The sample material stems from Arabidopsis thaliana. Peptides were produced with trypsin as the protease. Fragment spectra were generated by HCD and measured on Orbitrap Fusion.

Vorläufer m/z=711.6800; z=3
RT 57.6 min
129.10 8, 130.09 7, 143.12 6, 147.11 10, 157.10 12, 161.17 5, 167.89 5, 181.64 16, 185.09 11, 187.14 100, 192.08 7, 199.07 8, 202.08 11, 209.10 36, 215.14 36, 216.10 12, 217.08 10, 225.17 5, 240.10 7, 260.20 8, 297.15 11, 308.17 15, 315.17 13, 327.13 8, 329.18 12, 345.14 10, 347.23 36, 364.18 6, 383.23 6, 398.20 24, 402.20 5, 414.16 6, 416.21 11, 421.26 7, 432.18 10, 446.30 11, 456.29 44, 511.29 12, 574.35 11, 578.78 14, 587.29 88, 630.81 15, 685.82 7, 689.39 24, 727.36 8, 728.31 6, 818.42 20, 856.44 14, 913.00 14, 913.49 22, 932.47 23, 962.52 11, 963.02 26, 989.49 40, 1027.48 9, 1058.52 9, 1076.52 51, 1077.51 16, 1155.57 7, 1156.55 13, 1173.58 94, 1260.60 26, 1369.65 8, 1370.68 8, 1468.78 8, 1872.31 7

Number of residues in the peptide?
Number of residues: 20.

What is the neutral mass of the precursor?
That works out to 2132.018 Da: (m/z − 1.00728) × 3.

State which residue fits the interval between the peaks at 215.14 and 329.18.
The gap comes to 114.04. The residue that fits is asparagine (N), residue mass 114.04.

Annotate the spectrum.
147.11 (y1+); 260.20 (y2+); 347.23 (y3+); 446.30 (y4+); 574.35 (y5+); 689.39 (y6+); 818.42 (y7+); 932.47 (y8+); 989.49 (y9+); 1076.52 (y10+); 1173.58 (y11+); 587.29 (y11++); 1260.60 (y12+); 630.81 (y12++); 215.14 (b2+); 329.18 (b3+); 416.21 (b4+); 129.10 (y1-H2O+); 130.09 (y1-NH3+); 1058.52 (y10-H2O+); 1155.57 (y11-H2O+); 1156.55 (y11-NH3+); 578.78 (y11-NH3++); 398.20 (b4-H2O+); 511.29 (b5-H2O+); 727.36 (b7-H2O+); 187.14 (a2+); 157.10 (internal SP-CO); 185.09 (internal SP); 199.07 (internal SE-H2O); 202.08 (internal NS); 216.10 (internal QS); 217.08 (internal SE); 297.15 (internal LNS-H2O); 315.17 (internal LNS); 327.13 (internal SEQ-H2O); 345.14 (internal SEQ); 432.18 (internal SEQS)

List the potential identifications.
TLNSISEQSPSGNEDQVSLK (99%)

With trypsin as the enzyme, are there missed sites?
Missed sites: 0.